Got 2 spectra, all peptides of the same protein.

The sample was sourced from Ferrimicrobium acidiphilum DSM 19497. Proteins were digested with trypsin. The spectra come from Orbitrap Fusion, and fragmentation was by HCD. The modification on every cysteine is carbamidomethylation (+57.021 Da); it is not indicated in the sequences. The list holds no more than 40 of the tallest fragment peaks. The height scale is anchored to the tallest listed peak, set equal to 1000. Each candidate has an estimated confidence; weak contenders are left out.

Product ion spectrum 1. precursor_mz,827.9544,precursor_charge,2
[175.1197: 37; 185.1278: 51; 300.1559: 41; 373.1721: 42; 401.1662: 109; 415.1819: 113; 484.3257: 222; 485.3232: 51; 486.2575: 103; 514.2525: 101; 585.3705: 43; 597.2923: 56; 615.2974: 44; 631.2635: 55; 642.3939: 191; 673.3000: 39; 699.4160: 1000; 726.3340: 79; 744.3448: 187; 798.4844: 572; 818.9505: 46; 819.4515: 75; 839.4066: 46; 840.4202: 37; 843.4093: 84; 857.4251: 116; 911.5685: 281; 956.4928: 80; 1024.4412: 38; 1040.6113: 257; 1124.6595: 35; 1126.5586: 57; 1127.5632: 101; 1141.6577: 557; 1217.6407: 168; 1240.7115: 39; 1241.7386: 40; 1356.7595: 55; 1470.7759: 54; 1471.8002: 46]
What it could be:
* IADDVTQ(+0.98)LVGGTPLVR (confidence 99%)
Annotated peaks:
y1: 175.1197
b2: 185.1278
b3: 300.1559
int. ADDV: 401.1662
b4: 415.1819
y4: 484.3257
a5: 486.2575
b5: 514.2525
y5: 585.3705
b6-H2O: 597.2923
b6: 615.2974
y6: 642.3939
y7: 699.4160
b7-H2O: 726.3340
b7: 744.3448
y8: 798.4844
p-H2O^2: 818.9505
p-NH3^2: 819.4515
b8-H2O: 839.4066
b8: 857.4251
y9: 911.5685
b9: 956.4928
y10: 1040.6113
y11: 1141.6577
y12: 1240.7115
y14: 1470.7759

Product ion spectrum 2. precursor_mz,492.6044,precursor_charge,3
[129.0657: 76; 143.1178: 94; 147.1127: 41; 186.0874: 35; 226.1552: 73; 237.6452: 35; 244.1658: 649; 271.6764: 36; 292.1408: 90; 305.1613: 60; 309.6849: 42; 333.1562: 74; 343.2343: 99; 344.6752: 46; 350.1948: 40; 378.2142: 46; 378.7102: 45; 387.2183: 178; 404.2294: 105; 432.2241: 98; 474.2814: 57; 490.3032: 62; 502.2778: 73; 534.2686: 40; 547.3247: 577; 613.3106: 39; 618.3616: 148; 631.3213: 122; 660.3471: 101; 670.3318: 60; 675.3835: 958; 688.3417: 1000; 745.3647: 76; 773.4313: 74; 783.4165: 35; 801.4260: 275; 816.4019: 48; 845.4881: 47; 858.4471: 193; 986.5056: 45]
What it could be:
* GPHPIQ(+0.98)GIGAGFVPK (confidence 99%)
Annotated peaks:
int. GA: 129.0657
y1: 147.1127
int. GAG: 186.0874
y2-H2O: 226.1552
y2: 244.1658
b3: 292.1408
y6^2: 309.6849
int. GAGF: 333.1562
y3: 343.2343
b7^2: 344.6752
a5: 474.2814
y4: 490.3032
b5: 502.2778
y5: 547.3247
b6-H2O: 613.3106
y6: 618.3616
b6: 631.3213
a7: 660.3471
b7-H2O: 670.3318
y7: 675.3835
b7: 688.3417
a8: 773.4313
b8-H2O: 783.4165
b8: 801.4260
y9: 845.4881
b9: 858.4471
b11: 986.5056

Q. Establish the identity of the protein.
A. Cysteine synthase (cysK1, A0A0D8FRU4).

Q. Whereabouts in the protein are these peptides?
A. IADDVTQLVGGTPLVR (3-18), GPHPIQGIGAGFVPK (216-230).

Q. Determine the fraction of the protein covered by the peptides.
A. 10% of the protein: 31 of 310 residues.